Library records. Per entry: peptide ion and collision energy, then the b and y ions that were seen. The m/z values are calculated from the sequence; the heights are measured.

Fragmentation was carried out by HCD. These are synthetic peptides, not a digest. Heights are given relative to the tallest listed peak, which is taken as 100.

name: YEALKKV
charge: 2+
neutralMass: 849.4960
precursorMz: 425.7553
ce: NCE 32
Mz: [118.09,246.18,279.70,293.11,344.22,364.15,374.28,477.23,487.36,558.40,687.44,733.42]
intensity: [16,71,5,81,6,35,43,4,17,100,52,5]
ion: ["y1","y2","y5 2+","b2","y6 2+","b3","y3","b4","y4","y5","y6","b6"]

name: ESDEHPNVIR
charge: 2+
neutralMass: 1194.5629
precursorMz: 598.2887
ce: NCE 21
Mz: [175.12,217.08,288.20,332.11,368.22,387.27,432.74,461.15,490.25,501.31,533.77,695.26,735.43,864.47,908.37,979.50,1021.46]
intensity: [42,11,15,10,61,8,100,28,71,10,88,4,72,16,13,10,29]
ion: ["y1","b2","y2","b3","y6 2+","y3","y7 2+","b4","y8 2+","y4","y9 2+","b6","y6","y7","b8","y8","b9"]

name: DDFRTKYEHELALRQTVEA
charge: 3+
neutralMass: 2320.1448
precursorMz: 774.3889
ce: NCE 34
Mz: [219.10,231.06,318.17,378.13,419.21,463.72,528.24,534.23,547.27,596.77,633.84,661.29,698.36,703.37,717.84,753.35,763.37,809.90,816.46,887.49,887.95,926.44,972.52,1000.58,1052.03,1055.48,1129.62,1266.68]
intensity: [10,7,3,3,3,7,9,10,9,100,15,79,9,24,32,24,19,9,38,76,13,6,4,84,10,18,53,6]
ion: ["y2","b2","y3","b3","y4","b7 2+","b8 2+","b4","y5","b9 2+","y11 2+","b10 2+","y12 2+","y6","b11 2+","b12 2+","b6","b13 2+","y7","y8","b14 2+","b7","y16 2+","y9","b17 2+","b8","y10","y11"]

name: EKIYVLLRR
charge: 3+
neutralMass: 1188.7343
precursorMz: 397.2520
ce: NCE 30
Mz: [175.12,279.20,328.73,331.22,371.23,410.26,444.30,466.81,530.85,557.39,656.46,819.52]
intensity: [11,6,13,1,2,74,3,100,7,4,3,2]
ion: ["y1","y4 2+","y5 2+","y2","b3","y6 2+","y3","y7 2+","y8 2+","y4","y5","y6"]

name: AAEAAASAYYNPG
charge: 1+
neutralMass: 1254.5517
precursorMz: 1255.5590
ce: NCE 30
Mz: [173.09,272.12,287.14,343.16,414.20,485.24,572.27,643.30,806.37]
intensity: [51,85,64,100,100,66,72,51,57]
ion: ["y2","b3","y3","b4","b5","b6","b7","b8","b9"]

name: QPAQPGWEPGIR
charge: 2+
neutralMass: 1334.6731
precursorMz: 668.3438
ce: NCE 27
Mz: [175.12,226.12,297.16,425.21,442.28,456.24,571.32,604.31,757.40,814.42,894.41,911.47,1039.53,1110.57]
intensity: [4,2,22,3,27,20,12,4,5,8,2,100,4,11]
ion: ["y1","b2","b3","b4","y4","y8 2+","y5","y11 2+","y6","y7","b8","y8","y9","y10"]

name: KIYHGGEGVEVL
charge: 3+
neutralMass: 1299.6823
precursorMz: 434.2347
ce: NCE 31
Mz: [132.10,231.17,328.68,393.20,405.25,421.71,471.25,535.77,542.31,585.30,599.33,656.35,785.39,842.42,941.48,1070.53]
intensity: [100,18,3,8,3,68,42,23,17,5,5,5,15,63,55,38]
ion: ["y1","y2","b6 2+","b7 2+","b3","b8 2+","b9 2+","b10 2+","b4","b11 2+","b5","b6","b7","b8","b9","b10"]

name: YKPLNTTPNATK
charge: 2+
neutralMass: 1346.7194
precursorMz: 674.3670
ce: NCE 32
Mz: [147.11,248.16,292.17,319.20,528.79,530.29,592.84,631.34,732.39,846.43,959.52,1056.57]
intensity: [5,6,22,3,48,47,8,10,13,40,15,100]
ion: ["y1","y2","b2","y3","y10 2+","y5","y11 2+","y6","y7","y8","y9","y10"]

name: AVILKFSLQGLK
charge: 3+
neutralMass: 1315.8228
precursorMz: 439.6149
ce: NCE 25
Mz: [147.11,171.11,284.20,317.22,445.28,460.78,517.32,558.36,573.87,623.40,645.39,792.46,920.56,1033.64]
intensity: [3,23,3,4,4,33,32,3,100,8,9,25,13,2]
ion: ["y1","b2","b3","y3","y4","y8 2+","y9 2+","y5","y10 2+","y11 2+","y6","y7","y8","y9"]

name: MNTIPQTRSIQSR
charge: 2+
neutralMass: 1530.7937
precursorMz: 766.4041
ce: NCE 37
Mz: [175.12,246.09,262.15,347.14,390.21,503.29,536.80,590.33,593.34,643.86,700.88,942.48,1072.59,1270.66,1357.69]
intensity: [42,65,5,100,7,5,44,12,12,7,7,5,25,5,5]
ion: ["y1","b2","y2","b3","y3","y4","y9 2+","y5","y10 2+","y11 2+","y12 2+","b8","y9","b11","b12"]